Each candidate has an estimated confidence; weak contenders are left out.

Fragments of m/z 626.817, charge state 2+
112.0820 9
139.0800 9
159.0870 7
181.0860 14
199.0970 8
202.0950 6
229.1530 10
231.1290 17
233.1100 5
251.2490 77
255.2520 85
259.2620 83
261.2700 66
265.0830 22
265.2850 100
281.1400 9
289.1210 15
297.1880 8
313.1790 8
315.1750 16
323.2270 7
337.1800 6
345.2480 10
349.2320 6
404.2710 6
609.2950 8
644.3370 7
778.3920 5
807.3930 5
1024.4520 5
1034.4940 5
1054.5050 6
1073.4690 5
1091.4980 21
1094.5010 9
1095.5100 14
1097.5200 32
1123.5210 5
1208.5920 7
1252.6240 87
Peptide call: [TMTpro]-SGC[Carbamidomethyl]PTVGDR - strong, 90%
Mods: a TMTpro tag on the N-terminus and carbamidomethylation on C3
Formula: C44[13C]7H86N14[15N]2O18S
Calculated mass: 1251.6202 Da
Share of listed intensity explained: 13%
Cleavages seen: 2 of 8
Precursor neutral mass: 1251.619 Da
Residues whose order the peaks leave open: S1-C3, P4-T5, V6-R9
Fragment ions:
609.30 b3
644.34 y6
807.39 b5
1252.62 precursor

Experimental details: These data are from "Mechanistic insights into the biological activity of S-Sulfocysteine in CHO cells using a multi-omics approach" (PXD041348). The specimen is from Cricetulus griseus. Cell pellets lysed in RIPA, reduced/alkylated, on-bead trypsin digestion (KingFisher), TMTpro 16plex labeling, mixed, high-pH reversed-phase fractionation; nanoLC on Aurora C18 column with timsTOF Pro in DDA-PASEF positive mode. Sample conditions: run type: fraction series; strain: CHO-K1 GS; material: cells; extract: tryptic peptides, high pH reversed-phase fraction; fraction: fraction 1. Digestion was done with trypsin. The mass spectrometer used for acquisition was timsTOF Pro.